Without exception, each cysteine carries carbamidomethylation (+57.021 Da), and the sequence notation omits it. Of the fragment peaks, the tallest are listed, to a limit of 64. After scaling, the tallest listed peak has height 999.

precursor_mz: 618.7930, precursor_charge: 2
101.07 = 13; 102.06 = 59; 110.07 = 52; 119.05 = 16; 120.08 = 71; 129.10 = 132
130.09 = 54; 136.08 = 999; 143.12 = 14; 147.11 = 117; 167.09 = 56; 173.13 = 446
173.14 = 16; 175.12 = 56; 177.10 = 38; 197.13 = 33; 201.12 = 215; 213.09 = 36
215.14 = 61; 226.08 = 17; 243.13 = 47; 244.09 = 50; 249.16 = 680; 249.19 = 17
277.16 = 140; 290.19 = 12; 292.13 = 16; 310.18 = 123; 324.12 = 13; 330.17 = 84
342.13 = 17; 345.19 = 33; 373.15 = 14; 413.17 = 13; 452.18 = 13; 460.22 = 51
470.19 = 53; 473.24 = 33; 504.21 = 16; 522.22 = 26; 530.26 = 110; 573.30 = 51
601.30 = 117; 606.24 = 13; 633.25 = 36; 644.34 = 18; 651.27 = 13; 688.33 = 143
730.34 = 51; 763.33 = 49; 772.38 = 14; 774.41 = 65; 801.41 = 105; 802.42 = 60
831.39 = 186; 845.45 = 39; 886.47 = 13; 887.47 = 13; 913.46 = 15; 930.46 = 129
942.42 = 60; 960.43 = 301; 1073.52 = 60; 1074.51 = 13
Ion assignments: 102.06 (imm. E), 129.10 (y1-H2O), 130.09 (y1-NH3), 136.08 (imm. Y), 147.11 (y1), 215.14 (internal-LE-CO), 243.13 (internal-LE), 249.16 (a2), 277.16 (b2), 292.13 (internal-AGY), 310.18 (y2), 473.24 (y3), 530.26 (y4), 601.30 (y5), 730.34 (y6), 831.39 (y7), 942.42 (y8-H2O), 960.43 (y8), 1073.52 (y9)
Top hit: YLETEAGYYK - 0.99
Molecular formula: C58H81N11O19
Monoisotopic mass: 1235.5710 Da
Matched intensity: 59%
Source protein: von Willebrand factor (VWF, P04275)
Residues: 119-128
Neutral mass: 1235.571 Da
Stretches of unproven order: none

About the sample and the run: The biological source of the sample is Homo sapiens. Label-free global proteomics of surgically resected meningioma tissue and non-tumor controls (dura and arachnoid mater) from individual patients, analysed by WHO grade and radiological parameters to find prognostic markers. This deposit contains a single run from a meningioma tissue sample. Sample conditions: material: brain tumor tissue; clinical group: meningioma. The peptides come from proteins digested with trypsin. MS instrument: Q Exactive | fragmentation: HCD.